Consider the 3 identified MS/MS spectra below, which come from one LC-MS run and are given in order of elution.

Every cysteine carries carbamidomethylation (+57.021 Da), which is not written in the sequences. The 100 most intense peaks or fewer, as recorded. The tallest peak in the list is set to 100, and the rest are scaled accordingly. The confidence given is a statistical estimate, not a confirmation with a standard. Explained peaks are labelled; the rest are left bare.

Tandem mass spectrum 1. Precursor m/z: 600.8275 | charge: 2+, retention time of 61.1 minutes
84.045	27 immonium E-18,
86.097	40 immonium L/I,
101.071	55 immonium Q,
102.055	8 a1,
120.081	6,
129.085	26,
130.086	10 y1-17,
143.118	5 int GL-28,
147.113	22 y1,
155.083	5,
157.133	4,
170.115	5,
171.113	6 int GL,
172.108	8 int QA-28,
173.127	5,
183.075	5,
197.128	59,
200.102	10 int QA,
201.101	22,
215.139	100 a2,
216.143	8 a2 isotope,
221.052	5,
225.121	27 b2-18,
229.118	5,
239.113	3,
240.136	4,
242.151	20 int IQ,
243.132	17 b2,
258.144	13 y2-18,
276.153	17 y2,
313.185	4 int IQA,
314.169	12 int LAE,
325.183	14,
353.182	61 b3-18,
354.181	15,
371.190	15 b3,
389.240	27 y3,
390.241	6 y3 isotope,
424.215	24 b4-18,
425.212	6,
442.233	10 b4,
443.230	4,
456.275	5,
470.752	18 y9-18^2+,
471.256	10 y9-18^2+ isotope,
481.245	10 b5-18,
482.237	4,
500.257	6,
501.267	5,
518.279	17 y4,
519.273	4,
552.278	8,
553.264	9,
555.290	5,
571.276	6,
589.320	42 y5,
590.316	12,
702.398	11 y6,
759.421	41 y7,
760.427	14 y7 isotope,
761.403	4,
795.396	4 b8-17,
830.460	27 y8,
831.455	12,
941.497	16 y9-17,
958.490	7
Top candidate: EIQAGLAELEK (99%)
Chemical formula: C52H89N13O19
Calculated mass: 1199.6398 Da
Explained intensity: 73%
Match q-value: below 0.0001

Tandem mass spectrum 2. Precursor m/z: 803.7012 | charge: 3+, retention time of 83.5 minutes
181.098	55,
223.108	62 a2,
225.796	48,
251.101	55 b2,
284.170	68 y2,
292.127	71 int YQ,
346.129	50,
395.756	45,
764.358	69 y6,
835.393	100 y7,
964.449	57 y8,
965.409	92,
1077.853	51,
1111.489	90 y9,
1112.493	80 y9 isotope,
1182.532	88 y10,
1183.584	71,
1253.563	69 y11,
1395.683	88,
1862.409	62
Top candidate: YSEETIYQAAAAFEATTDYHK (90%)
Chemical formula: C108H153N25O38
Calculated mass: 2408.0808 Da
Explained intensity: 59%
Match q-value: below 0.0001

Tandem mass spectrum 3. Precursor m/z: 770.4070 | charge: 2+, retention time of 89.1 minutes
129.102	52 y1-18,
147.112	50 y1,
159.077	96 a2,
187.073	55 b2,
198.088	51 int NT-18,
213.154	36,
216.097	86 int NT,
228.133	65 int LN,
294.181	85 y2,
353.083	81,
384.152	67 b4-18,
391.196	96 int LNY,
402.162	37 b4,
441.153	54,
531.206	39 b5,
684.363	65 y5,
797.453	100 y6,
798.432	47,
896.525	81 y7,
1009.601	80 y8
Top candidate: DANTELVLNYLFK (99%)
Chemical formula: C71H110N16O22
Calculated mass: 1538.7981 Da
Explained intensity: 83%
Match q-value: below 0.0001

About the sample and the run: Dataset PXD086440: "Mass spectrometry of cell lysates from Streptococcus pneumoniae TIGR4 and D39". Species listed for the study: Streptococcus pneumoniae TIGR4 and Streptococcus pneumoniae D39. Experimental condition: strain: TIGR4; genotype: wild type; material: cell lysate; extract: size-exclusion fractions 4-5, >10 kDa, SDS-PAGE band. Digested with trypsin. The instrument was Q Exactive HF.